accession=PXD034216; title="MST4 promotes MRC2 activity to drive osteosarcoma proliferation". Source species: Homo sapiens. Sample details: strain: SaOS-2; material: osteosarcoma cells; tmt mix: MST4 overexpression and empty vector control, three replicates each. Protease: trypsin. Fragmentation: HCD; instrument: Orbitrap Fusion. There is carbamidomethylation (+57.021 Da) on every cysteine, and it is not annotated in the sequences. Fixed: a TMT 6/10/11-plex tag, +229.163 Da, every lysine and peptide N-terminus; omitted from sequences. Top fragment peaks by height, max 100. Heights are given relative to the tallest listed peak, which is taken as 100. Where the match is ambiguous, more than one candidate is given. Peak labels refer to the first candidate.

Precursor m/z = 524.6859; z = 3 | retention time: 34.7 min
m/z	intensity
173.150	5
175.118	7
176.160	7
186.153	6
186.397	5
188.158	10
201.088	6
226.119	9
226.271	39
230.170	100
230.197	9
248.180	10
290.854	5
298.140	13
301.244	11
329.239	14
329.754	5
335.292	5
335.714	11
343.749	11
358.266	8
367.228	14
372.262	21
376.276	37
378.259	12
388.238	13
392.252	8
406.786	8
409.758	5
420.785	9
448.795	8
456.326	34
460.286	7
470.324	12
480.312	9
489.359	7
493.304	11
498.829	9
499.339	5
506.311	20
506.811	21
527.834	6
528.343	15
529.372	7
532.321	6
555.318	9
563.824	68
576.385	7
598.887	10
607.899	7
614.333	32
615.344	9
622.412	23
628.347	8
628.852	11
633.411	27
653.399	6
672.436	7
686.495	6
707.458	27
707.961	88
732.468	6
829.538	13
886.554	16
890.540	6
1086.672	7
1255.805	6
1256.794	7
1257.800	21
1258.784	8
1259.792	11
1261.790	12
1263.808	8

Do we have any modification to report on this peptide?
No, none.

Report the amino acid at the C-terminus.
Lysine, written K.

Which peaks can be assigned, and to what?
376.276 (y1 +K); 489.359 (y2 +L); 576.385 (y3 +S); 633.411 (y4 +G); 732.468 (y5 +V); 829.538 (y6 +P); 886.554 (y7 +G); 622.412 (y8²⁺ +K); 329.239 (b1 +V); 686.495 (b2 +K); 343.749 (b2²⁺); 372.262 (b3²⁺ +G); 420.785 (b4²⁺ +P); 470.324 (b5²⁺ +V); 498.829 (b6²⁺ +G); 598.887 (b8²⁺ +SL); 358.266 (y1-H2O); 301.244 (a1); 230.170 (whole tag)

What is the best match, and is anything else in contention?
VKGPVGSLK 0.99